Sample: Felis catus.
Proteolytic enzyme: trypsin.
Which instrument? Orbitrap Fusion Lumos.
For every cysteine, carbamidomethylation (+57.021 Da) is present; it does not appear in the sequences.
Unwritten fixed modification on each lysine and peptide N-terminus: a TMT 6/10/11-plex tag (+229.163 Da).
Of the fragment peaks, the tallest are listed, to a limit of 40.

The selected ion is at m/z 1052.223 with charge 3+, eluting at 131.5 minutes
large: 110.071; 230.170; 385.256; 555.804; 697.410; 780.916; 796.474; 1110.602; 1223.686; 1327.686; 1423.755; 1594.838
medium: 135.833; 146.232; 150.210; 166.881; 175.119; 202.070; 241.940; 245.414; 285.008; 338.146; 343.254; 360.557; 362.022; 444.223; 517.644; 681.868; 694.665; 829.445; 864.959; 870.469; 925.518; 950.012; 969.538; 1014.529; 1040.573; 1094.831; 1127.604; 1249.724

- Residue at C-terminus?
  Arginine, i.e. R.

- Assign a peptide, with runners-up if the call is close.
  IGPAEVENALAEHPAVAESAVVSSPDPIR
ID confidence: confident

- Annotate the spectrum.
  175.119: y(1)+, 385.256: y(3)+, 870.469: y(8)+, 969.538: y(9)+, 1040.573: y(10)+, 1127.604: y(11)+, 1327.686: y(13)+, 1594.838: y(16)+, 343.254: b(1)+, 697.410: b(5)+, 796.474: b(6)+, 925.518: b(7)+, 1110.602: b(9)+, 1223.686: b(10)+, 1423.755: b(12)+, 780.916: b(13)++, 829.445: b(14)++, 864.959: b(15)++, 950.012: b(17)++, 1014.529: b(18)++, 338.146: internal-AEH, 110.071: Imm-H, 230.170: cleaved tag

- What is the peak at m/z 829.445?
  You are looking at b(14)++ at m/z 829.445, which corresponds to the first 14 residues (IGPAEVENALAEHP), charge 2+.

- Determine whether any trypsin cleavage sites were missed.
  No site was missed.

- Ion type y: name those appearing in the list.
  y1, y3, y8, y9, y10, y11, y13 and y16.